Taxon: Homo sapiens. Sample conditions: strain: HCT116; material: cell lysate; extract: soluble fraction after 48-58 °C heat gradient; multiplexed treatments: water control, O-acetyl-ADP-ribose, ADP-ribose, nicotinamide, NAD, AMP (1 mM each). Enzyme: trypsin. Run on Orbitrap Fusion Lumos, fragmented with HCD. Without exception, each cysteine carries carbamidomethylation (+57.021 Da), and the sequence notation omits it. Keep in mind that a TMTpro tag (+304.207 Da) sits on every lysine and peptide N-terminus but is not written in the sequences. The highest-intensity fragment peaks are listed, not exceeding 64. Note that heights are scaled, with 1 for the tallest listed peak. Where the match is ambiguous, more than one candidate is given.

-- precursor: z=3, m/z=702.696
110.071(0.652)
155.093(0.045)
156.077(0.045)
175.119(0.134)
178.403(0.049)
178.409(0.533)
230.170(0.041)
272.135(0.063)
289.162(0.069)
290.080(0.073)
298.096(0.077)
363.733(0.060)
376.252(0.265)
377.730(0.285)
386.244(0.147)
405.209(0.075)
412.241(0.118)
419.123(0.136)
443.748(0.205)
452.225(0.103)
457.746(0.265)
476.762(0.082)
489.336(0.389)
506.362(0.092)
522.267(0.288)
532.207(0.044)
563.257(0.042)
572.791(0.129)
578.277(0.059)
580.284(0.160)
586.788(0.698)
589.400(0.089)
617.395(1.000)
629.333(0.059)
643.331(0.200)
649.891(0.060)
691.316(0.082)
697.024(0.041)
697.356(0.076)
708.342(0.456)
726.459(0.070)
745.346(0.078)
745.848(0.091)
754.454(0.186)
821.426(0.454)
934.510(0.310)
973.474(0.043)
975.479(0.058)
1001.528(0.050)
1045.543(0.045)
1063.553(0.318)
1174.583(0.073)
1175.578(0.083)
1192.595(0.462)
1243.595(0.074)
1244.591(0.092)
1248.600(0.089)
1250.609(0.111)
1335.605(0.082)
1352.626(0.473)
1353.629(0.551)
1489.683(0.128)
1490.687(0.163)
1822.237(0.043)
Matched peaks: 175.119 (y1), 289.162 (y2), 452.225 (y3), 580.284 (y4), 708.342 (y5), 821.426 (y6), 934.510 (y7), 1063.553 (y8), 1192.595 (y9), 1352.626 (y10), 1489.683 (y11), 745.346 (y11²⁺), 376.252 (b1), 489.336 (b2), 617.395 (b3), 754.454 (b4), 377.730 (b4²⁺), 457.746 (b5²⁺), 522.267 (b6²⁺), 586.788 (b7²⁺), 643.331 (b8²⁺), 272.135 (y2-NH3), 563.257 (y4-NH3), 691.316 (y5-NH3), 1045.543 (y8-H2O), 1174.583 (y9-H2O), 1175.578 (y9-NH3), 1335.605 (y10-NH3), 578.277 (b7-NH3²⁺), 589.400 (a3), 726.459 (a4), 697.024 (precursor-NH3³⁺), 290.080 (internal CE), 298.096 (internal HC), 419.123 (internal CEE), 532.207 (internal CEEL), 110.071 (Imm-H), 697.356 (precursor-NH3³⁺ M+1), 745.848 (y11²⁺ M+1), 1353.629 (y10 M+1), 1490.687 (y11 M+1)
Likeliest peptide: ALQHCEELIQQYNR (secure)
Modified residues: only the fixed ones; Molecular formula: C84[13C]7H145N25[15N]2O28S; Matched intensity: 80%; Source protein: Wings apart-like protein homolog (WAPL, Q7Z5K2); Position in protein: 887-900; Organism: Homo sapiens